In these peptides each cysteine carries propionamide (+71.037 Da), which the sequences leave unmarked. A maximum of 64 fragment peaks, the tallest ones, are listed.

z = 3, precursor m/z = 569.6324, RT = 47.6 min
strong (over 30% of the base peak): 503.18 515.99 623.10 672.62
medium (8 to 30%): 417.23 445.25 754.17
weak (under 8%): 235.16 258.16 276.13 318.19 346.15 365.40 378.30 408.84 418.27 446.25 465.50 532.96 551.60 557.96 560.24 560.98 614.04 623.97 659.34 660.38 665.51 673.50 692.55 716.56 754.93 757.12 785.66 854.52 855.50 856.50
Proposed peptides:
1. EAYVDVTLSPLKDEK (very strong, 99%)
Formula: C76H123N17O27 | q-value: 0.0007 | Neutral mass: 1705.875 Da
What each peak is:
276.13: y2
346.15: b3-H2O
365.40: y6 2+
408.84: y7 2+
445.25: b4-H2O
465.50: y8 2+
503.18: y13 3+
515.99: y9 2+
560.24: b5-H2O
623.10: y11 2+
672.62: y12 2+
754.17: y13 2+

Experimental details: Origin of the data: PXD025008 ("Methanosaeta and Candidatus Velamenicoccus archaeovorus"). Sample conditions: run type: fraction series; organism: Methanosaeta and Candidatus Velamenicoccus archaeovorus (enrichment culture); material: cells; medium: methanogenic medium with limonene as carbon source; extract: 10 000 S pellet (10kS cells); fraction: gel slice 02. Proteolytic enzyme: trypsin. MS/MS on LTQ Orbitrap Velos, fragmentation by CID. Fragments were measured at unit resolution, so match them within 0.5 m/z.